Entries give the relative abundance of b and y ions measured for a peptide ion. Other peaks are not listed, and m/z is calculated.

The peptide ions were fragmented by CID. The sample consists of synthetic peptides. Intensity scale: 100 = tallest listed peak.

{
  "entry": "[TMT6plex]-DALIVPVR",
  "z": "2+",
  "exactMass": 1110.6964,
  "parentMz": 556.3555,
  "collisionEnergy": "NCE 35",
  "mz": [175.119, 274.187, 345.197, 371.240, 416.234, 470.309, 529.318, 583.393, 642.402, 696.477, 741.471, 767.514, 838.524, 937.592],
  "intensity": [18, 1, 27, 17, 15, 14, 32, 17, 63, 18, 100, 47, 5, 29],
  "ion": ["y1", "y2", "b1", "y3", "b2", "y4", "b3", "y5", "b4", "y6", "b5", "y7", "b6", "b7"]
}

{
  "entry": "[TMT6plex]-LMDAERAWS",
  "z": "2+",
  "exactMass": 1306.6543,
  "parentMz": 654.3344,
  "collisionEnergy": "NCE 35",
  "mz": [292.129, 343.254, 473.255, 474.295, 508.773, 519.267, 589.322, 601.813, 648.310, 660.359, 719.347, 789.401, 834.374, 965.415, 1016.540],
  "intensity": [2, 13, 31, 10, 17, 17, 100, 78, 1, 5, 87, 19, 9, 19, 2],
  "ion": ["y2", "b1", "b6^2+", "b2", "b7^2+", "y4", "b3", "b8^2+", "y5", "b4", "y6", "b5", "y7", "y8", "b7"]
}

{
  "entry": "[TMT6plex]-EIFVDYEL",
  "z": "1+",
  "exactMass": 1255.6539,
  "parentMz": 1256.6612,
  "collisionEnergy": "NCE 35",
  "mz": [359.213, 472.297, 619.365, 718.434, 833.461, 996.524, 1125.567],
  "intensity": [3, 12, 24, 24, 100, 34, 69],
  "ion": ["b1", "b2", "b3", "b4", "b5", "b6", "b7"]
}

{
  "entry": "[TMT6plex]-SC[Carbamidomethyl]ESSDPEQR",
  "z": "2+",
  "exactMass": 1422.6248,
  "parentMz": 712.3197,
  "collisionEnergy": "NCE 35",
  "mz": [303.178, 529.273, 606.275, 693.307, 818.364, 895.366, 1121.462],
  "intensity": [12, 84, 3, 1, 2, 100, 6],
  "ion": ["y2", "y4", "b3", "b4", "y7", "b6", "b8"]
}